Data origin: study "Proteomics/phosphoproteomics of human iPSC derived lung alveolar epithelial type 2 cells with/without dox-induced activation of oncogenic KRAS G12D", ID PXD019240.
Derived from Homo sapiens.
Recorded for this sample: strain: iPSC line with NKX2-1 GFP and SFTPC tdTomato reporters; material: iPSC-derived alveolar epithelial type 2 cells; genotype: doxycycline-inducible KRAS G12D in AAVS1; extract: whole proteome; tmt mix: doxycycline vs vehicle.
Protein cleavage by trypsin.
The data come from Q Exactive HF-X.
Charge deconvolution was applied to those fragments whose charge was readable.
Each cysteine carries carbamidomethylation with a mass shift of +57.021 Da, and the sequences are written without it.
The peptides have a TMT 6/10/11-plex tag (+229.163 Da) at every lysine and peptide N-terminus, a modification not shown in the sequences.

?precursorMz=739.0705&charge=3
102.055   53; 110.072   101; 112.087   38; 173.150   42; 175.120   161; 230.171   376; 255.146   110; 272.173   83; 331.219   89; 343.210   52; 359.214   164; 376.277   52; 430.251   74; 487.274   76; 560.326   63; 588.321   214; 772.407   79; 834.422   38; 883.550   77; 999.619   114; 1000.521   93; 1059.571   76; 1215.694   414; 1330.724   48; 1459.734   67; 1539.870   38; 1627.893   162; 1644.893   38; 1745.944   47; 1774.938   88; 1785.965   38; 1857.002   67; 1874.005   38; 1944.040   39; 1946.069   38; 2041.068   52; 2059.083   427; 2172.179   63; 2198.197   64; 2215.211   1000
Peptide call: EAGTPSLDSEAKEVAPR, probability 99%
Modified residues: only the fixed ones | Elemental formula: C89[13C]8H161N23[15N]2O33 | Calculated mass: 2214.1898 Da | Precursor mass error: -0.0 ppm | Cleavages seen: 12 of 16 | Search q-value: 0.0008 | From protein: B-cell CLL/lymphoma 9-like protein (BCL9L, Q86UU0) | Residues: 126-142 | Protein's organism: Homo sapiens | Precursor neutral mass: 2214.190 Da | Stretches of unproven order: P5-S6, S9-E10, A11-K12, E13-V14
Peaks accounted for: 102.055 (E immonium), 112.087 (R-NH3 immonium), 175.120 (y1), 230.171 (whole tag), 255.146 (y2-NH3), 272.173 (y2), 331.219 (a1), 343.210 (y3), 359.214 (b1), 430.251 (b2), 487.274 (b3), 560.326 (a4), 588.321 (b4), 772.407 (b6), 999.619 (y7), 1000.521 (b8), 1215.694 (y9), 1330.724 (y10), 1627.893 (y13), 1644.893 (b12), 1785.965 (y15), 1857.002 (y16), 1944.040 (b15), 2215.211 (precursor)